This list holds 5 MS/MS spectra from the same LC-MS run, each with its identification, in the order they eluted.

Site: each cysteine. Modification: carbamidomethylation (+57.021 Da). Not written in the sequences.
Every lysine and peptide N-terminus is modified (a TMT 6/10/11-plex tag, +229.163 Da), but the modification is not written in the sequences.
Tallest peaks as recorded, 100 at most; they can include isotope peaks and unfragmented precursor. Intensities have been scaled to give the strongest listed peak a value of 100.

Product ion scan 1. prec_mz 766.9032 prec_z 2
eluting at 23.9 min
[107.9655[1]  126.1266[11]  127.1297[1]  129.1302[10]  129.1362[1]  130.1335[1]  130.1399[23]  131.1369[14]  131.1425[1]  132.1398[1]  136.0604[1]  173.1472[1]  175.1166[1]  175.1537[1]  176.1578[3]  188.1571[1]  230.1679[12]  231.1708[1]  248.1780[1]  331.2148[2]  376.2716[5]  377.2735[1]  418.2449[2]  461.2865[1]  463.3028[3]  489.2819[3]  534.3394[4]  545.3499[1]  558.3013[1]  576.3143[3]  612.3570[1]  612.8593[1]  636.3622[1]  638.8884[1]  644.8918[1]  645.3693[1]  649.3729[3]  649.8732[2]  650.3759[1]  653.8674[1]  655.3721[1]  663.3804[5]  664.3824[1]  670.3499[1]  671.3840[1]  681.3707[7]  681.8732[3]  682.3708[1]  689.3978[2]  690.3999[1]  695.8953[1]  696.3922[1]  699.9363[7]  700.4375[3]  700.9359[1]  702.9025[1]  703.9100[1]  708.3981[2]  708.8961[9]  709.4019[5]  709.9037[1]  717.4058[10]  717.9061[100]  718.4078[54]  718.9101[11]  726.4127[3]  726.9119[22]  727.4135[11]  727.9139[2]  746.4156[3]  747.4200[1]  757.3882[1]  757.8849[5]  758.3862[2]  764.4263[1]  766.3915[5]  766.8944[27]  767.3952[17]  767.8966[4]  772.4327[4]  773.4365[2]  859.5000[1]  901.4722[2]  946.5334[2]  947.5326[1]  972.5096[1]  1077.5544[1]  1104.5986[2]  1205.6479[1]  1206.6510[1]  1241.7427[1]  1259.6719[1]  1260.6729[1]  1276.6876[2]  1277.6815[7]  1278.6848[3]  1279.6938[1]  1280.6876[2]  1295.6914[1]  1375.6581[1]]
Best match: TSASIT[+79.9663]EASK - 0.99
Theoretical neutral mass: 1531.7900 Da; Mass error: +1.2 ppm; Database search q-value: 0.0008; Organism: Clostridium acetobutylicum; Measured neutral mass: 1531.792 Da; Order not fixed by the main ion series: none
Explained peaks: [(126.13, "reporter"), (127.13, "reporter"), (129.13, "reporter"), (129.14, "reporter"), (130.13, "reporter"), (130.14, "reporter"), (131.14, "reporter"), (131.14, "reporter"), (132.14, "reporter+i"), (230.17, "whole tag"), (231.17, "whole tag+i"), (331.21, "b1"), (376.27, "y1"), (377.27, "y1+i"), (418.24, "b2"), (461.29, "a3"), (463.30, "y2"), (489.28, "b3"), (534.34, "y3"), (558.30, "b4-H2O"), (576.31, "b4"), (645.37, "y4-H2O"), (663.38, "y4"), (664.38, "y4+i"), (671.38, "b5-H2O"), (689.40, "b5"), (690.40, "b5+i"), (717.91, "parent-H3PO4²⁺"), (718.41, "parent-H3PO4²⁺+i"), (718.91, "parent-H3PO4²⁺+2i"), (746.42, "y5-H3PO4"), (747.42, "y5-H3PO4+i"), (757.88, "parent-H2O²⁺"), (758.39, "parent-H2O²⁺+i"), (766.89, "parent²⁺"), (767.40, "parent²⁺+i"), (767.90, "parent²⁺+2i"), (772.43, "b6-H3PO4"), (773.44, "b6-H3PO4+i"), (859.50, "y6-H3PO4"), (901.47, "b7-H3PO4"), (946.53, "y7-H3PO4"), (947.53, "y7-H3PO4+i"), (972.51, "b8-H3PO4"), (1104.60, "y9-H3PO4")]

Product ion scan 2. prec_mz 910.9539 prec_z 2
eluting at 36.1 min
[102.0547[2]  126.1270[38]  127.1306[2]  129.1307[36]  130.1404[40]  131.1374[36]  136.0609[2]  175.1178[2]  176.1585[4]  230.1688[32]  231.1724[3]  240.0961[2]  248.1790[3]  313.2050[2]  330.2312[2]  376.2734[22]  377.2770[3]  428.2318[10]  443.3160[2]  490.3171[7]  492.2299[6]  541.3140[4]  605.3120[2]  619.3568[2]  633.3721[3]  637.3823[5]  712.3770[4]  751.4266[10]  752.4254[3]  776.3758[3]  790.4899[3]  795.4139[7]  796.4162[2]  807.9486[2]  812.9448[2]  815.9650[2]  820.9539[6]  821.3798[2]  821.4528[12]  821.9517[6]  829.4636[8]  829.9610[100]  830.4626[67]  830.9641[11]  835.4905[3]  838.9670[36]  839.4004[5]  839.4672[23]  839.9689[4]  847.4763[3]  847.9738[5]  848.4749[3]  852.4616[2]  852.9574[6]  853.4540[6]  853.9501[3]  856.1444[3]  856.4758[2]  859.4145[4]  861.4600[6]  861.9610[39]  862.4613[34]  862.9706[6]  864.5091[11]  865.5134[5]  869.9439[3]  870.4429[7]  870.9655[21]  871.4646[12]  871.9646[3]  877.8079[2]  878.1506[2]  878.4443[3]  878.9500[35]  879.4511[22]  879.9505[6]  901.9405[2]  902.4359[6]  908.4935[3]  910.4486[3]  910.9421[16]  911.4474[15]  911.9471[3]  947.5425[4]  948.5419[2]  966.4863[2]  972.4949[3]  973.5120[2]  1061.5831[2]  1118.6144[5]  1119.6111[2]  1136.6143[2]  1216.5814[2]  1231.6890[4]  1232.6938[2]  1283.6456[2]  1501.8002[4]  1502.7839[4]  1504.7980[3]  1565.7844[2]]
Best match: M[+15.9949]DIGNT[+79.9663]INFNK - 0.99
Theoretical neutral mass: 1819.8945 Da; Mass error: -0.7 ppm; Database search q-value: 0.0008; Organism: Clostridium acetobutylicum; Measured neutral mass: 1819.893 Da; Order not fixed by the main ion series: M1-D2, G4-N5
Explained peaks: [(126.13, "reporter"), (127.13, "reporter"), (129.13, "reporter"), (130.14, "reporter"), (131.14, "reporter"), (230.17, "whole tag"), (231.17, "whole tag+i"), (376.27, "y1"), (377.28, "y1+i"), (428.23, "b2-CH4SO"), (490.32, "y2"), (492.23, "b2"), (541.31, "b3-CH4SO"), (605.31, "b3"), (637.38, "y3"), (712.38, "b5-CH4SO"), (751.43, "y4"), (752.43, "y4+i"), (776.38, "b5"), (847.48, "y5-NH3"), (848.47, "y5-NH3+i"), (859.41, "b6-H3PO4"), (861.96, "parent-H3PO4²⁺"), (862.46, "parent-H3PO4²⁺+i"), (862.97, "parent-H3PO4²⁺+2i"), (864.51, "y5"), (865.51, "y5+i"), (878.95, "parent-CH4SO²⁺"), (879.45, "parent-CH4SO²⁺+i"), (879.95, "parent-CH4SO²⁺+2i"), (901.94, "parent-H2O²⁺"), (902.44, "parent-NH3²⁺"), (947.54, "y6-H3PO4"), (948.54, "y6-H3PO4+i"), (972.49, "b7-H3PO4"), (1061.58, "y7-H3PO4"), (1118.61, "y8-H3PO4"), (1119.61, "y8-H3PO4+i"), (1216.58, "y8"), (1231.69, "y9-H3PO4"), (1232.69, "y9-H3PO4+i")]

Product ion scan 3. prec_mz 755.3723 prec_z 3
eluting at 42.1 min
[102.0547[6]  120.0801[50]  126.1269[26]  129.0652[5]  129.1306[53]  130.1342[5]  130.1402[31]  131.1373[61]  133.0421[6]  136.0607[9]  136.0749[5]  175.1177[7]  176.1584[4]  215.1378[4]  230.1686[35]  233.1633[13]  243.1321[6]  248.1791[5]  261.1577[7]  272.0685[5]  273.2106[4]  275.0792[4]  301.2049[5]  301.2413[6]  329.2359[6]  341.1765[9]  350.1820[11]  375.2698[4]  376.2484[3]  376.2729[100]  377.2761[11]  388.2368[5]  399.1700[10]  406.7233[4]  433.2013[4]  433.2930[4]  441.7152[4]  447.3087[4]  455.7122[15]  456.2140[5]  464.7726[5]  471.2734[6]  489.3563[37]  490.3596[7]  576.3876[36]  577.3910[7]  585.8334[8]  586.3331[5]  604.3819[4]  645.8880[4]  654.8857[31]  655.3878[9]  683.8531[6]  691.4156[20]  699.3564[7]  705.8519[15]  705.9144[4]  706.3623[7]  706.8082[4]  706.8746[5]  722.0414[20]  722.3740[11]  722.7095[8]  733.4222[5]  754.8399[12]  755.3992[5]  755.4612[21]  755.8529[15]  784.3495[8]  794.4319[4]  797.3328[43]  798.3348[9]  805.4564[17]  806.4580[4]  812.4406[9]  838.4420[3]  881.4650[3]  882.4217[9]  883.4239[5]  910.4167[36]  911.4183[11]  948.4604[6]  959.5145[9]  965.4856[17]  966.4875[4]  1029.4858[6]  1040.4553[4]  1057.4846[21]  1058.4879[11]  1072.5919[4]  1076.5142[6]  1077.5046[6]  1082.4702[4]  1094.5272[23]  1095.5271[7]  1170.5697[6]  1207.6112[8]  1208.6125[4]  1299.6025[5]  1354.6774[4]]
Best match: AST[+79.9663]NNLFIECNDSIK - 0.98
Theoretical neutral mass: 2263.0961 Da; Mass error: -0.5 ppm; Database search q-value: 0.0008; Organism: Clostridium acetobutylicum; Measured neutral mass: 2263.095 Da; Order not fixed by the main ion series: T3-N5
Explained peaks: [(102.05, "immonium E"), (120.08, "immonium F"), (126.13, "reporter"), (129.13, "reporter"), (130.13, "reporter"), (130.14, "reporter"), (131.14, "reporter"), (133.04, "immonium C(cam)"), (215.14, "int. IE-CO"), (230.17, "whole tag"), (233.16, "int. LF-CO"), (243.13, "int. IE"), (261.16, "int. LF"), (273.21, "a1"), (275.08, "int. CN"), (301.20, "b1"), (376.27, "y1"), (377.28, "y1+i"), (388.24, "b2"), (471.27, "b3-H3PO4"), (489.36, "y2"), (490.36, "y2+i"), (576.39, "y3"), (577.39, "y3+i"), (691.42, "y4"), (699.36, "b5-H3PO4"), (797.33, "b5"), (798.33, "b5+i"), (805.46, "y5"), (806.46, "y5+i"), (812.44, "b6-H3PO4"), (882.42, "a6"), (883.42, "a6+i"), (910.42, "b6"), (911.42, "b6+i"), (948.46, "y6-NH3"), (959.51, "b7-H3PO4"), (965.49, "y6"), (966.49, "y6+i"), (1029.49, "a7"), (1040.46, "b7-NH3"), (1057.48, "b7"), (1058.49, "b7+i"), (1072.59, "b8-H3PO4"), (1076.51, "y7-H2O"), (1077.50, "y7-NH3"), (1094.53, "y7"), (1095.53, "y7+i"), (1170.57, "b8"), (1207.61, "y8"), (1208.61, "y8+i"), (1299.60, "b9"), (1354.68, "y9")]

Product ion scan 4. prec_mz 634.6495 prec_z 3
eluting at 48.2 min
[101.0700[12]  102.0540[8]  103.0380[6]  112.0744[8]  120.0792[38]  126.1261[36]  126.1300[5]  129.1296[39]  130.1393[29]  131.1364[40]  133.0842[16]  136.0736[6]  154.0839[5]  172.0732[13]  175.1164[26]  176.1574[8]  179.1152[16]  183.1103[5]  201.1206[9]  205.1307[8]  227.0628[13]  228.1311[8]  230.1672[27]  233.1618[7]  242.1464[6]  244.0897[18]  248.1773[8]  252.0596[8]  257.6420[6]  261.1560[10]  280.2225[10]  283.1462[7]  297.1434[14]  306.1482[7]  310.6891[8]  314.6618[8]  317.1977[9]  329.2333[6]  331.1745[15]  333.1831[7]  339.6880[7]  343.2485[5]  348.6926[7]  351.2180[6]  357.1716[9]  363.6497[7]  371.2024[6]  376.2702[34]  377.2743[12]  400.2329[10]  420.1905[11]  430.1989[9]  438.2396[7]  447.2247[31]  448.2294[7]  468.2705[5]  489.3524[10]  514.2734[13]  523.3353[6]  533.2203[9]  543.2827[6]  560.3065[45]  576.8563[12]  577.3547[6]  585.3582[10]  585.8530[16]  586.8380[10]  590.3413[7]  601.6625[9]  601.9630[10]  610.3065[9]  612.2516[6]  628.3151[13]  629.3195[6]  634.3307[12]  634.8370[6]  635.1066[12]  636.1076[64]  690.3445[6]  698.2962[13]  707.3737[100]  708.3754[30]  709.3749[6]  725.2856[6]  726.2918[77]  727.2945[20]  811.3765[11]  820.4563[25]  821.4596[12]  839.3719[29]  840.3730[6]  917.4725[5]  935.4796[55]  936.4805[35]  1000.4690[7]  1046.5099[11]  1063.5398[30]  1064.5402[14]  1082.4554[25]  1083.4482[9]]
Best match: ST[+79.9663]NNLQDIFLNSAR - 0.95
Theoretical neutral mass: 1900.9247 Da; Mass error: +1.0 ppm; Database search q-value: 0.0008; Organism: Clostridium acetobutylicum; Measured neutral mass: 1900.927 Da; Order not fixed by the main ion series: T2-N3, S12-A13
Explained peaks: [(101.07, "immonium Q"), (120.08, "immonium F"), (126.13, "reporter"), (126.13, "reporter"), (129.13, "reporter"), (130.14, "reporter"), (131.14, "reporter"), (175.12, "y1"), (228.13, "int. NL"), (230.17, "whole tag"), (233.16, "int. IF-CO"), (242.15, "int. LQ"), (244.09, "int. QD"), (261.16, "int. IF"), (317.20, "b1"), (333.18, "y3"), (357.17, "int. LQD"), (400.23, "b2-H3PO4"), (430.20, "y4-NH3"), (447.22, "y4"), (448.23, "y4+i"), (514.27, "b3-H3PO4"), (543.28, "y5-NH3"), (560.31, "y5"), (612.25, "b3"), (628.32, "b4-H3PO4"), (629.32, "b4-H3PO4+i"), (690.34, "y6-NH3"), (698.30, "a4"), (707.37, "y6"), (708.38, "y6+i"), (709.37, "y6+2i"), (726.29, "b4"), (727.29, "b4+i"), (811.38, "a5"), (820.46, "y7"), (821.46, "y7+i"), (839.37, "b5"), (840.37, "b5+i"), (917.47, "y8-H2O"), (935.48, "y8"), (936.48, "y8+i"), (1046.51, "y9-NH3"), (1063.54, "y9"), (1064.54, "y9+i"), (1082.46, "b7")]

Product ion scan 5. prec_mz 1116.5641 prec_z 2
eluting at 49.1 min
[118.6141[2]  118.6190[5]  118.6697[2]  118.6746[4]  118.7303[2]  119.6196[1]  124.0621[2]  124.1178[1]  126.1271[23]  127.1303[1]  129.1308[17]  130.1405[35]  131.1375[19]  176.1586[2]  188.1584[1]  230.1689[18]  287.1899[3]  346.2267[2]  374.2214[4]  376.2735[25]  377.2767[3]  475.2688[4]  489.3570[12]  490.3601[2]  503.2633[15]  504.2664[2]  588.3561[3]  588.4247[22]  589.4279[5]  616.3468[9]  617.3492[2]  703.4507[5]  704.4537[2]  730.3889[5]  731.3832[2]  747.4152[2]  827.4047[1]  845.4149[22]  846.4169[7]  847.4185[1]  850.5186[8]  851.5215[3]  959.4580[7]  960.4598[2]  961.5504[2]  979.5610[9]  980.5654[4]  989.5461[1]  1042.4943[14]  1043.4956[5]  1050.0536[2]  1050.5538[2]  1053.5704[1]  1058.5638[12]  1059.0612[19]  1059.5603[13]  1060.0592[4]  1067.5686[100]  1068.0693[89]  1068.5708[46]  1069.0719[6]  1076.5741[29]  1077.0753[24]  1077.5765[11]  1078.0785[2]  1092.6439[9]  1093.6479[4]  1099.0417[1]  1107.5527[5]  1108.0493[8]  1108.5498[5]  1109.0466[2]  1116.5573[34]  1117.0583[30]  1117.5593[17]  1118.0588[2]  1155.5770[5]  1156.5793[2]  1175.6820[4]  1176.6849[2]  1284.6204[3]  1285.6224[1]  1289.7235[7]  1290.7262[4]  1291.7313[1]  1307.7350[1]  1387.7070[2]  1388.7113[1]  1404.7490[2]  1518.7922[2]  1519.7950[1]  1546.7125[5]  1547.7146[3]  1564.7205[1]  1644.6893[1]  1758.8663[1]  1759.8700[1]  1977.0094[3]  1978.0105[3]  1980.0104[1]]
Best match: GSEINDNT[+79.9663]IEFDVLK - 0.99
Theoretical neutral mass: 2231.1128 Da; Mass error: +0.4 ppm; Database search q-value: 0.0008; Organism: Clostridium acetobutylicum; Measured neutral mass: 2231.114 Da; Order not fixed by the main ion series: none
Explained peaks: [(126.13, "reporter"), (127.13, "reporter"), (129.13, "reporter"), (130.14, "reporter"), (131.14, "reporter"), (230.17, "whole tag"), (287.19, "b1"), (346.23, "a2"), (374.22, "b2"), (376.27, "y1"), (377.28, "y1+i"), (475.27, "a3"), (489.36, "y2"), (490.36, "y2+i"), (503.26, "b3"), (504.27, "b3+i"), (588.36, "a4"), (588.42, "y3"), (589.43, "y3+i"), (616.35, "b4"), (617.35, "b4+i"), (703.45, "y4"), (704.45, "y4+i"), (730.39, "b5"), (827.40, "b6-H2O"), (845.41, "b6"), (846.42, "b6+i"), (847.42, "b6+2i"), (850.52, "y5"), (851.52, "y5+i"), (959.46, "b7"), (960.46, "b7+i"), (961.55, "y6-H2O"), (979.56, "y6"), (980.57, "y6+i"), (1042.49, "b8-H3PO4"), (1043.50, "b8-H3PO4+i"), (1067.57, "parent-H3PO4²⁺"), (1068.07, "parent-H3PO4²⁺+i"), (1068.57, "parent-H3PO4²⁺+2i"), (1069.07, "parent-H3PO4²⁺+3i"), (1092.64, "y7"), (1093.65, "y7+i"), (1107.55, "parent-H2O²⁺"), (1108.05, "parent-NH3²⁺"), (1108.55, "parent-NH3²⁺+i"), (1109.05, "parent-NH3²⁺+2i"), (1116.56, "parent²⁺"), (1117.06, "parent²⁺+i"), (1117.56, "parent²⁺+2i"), (1118.06, "parent²⁺+3i"), (1155.58, "b9-H3PO4"), (1156.58, "b9-H3PO4+i"), (1175.68, "y8-H3PO4"), (1176.68, "y8-H3PO4+i"), (1284.62, "b10-H3PO4"), (1285.62, "b10-H3PO4+i"), (1289.72, "y9-H3PO4"), (1290.73, "y9-H3PO4+i"), (1291.73, "y9-H3PO4+2i"), (1387.71, "y9"), (1388.71, "y9+i"), (1404.75, "y10-H3PO4"), (1518.79, "y11-H3PO4"), (1519.80, "y11-H3PO4+i"), (1546.71, "b12-H3PO4"), (1547.71, "b12-H3PO4+i"), (1644.69, "b12"), (1758.87, "b14-H3PO4"), (1759.87, "b14-H3PO4+i")]

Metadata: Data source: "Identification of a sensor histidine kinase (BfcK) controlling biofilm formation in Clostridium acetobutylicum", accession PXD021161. The analysed material came from Clostridium acetobutylicum. Experimental condition: medium: P2 fermentation medium. The proteins were cleaved with trypsin. Fragmentation was carried out by HCD, with Q Exactive as the instrument.